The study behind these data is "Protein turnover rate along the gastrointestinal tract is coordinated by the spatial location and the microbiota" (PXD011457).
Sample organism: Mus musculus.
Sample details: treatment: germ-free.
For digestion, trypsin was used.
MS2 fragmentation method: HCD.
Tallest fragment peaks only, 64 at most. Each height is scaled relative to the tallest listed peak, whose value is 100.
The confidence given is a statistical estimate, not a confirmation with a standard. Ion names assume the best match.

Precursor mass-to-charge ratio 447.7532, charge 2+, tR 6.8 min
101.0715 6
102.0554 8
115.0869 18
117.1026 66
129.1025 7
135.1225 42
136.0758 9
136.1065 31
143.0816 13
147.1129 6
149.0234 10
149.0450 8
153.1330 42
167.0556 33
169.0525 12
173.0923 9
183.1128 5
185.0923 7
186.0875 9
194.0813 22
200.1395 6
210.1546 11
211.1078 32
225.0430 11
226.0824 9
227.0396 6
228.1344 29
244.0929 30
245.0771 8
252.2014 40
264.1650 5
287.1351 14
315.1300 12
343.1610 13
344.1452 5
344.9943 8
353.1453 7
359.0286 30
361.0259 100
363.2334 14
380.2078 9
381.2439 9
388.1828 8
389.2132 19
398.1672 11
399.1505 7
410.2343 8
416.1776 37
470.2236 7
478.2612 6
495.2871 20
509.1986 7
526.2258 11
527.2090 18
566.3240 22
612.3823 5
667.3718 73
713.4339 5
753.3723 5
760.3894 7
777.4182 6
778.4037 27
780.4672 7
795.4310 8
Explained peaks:
101.0715,imm. Q
102.0554,imm. E
135.1225,y1-H2O
136.1065,y1-NH3
153.1330,y1
200.1395,a2
211.1078,b2-NH3
228.1344,b2
252.2014,y2
287.1351,int. TAN
315.1300,int. ANE
343.1610,int. NEV
363.2334,y3-H2O
381.2439,y3
389.2132,y7-H2O++
416.1776,int. TANE
478.2612,y4-NH3
495.2871,y4
566.3240,y5
667.3718,y6
777.4182,y7-H2O
778.4037,y7-NH3
795.4310,y7
First choice: VQTANEVK[Label:13C(6)]
Estimated confidence: 0.99
Mods: a heavy SILAC label on K8; Molecular formula: C31[13C]6H65N11O14; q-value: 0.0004; Protein match: Kinesin-1 heavy chain (Kif5b, Q61768); Location: 691-698; Protein's organism: Mus musculus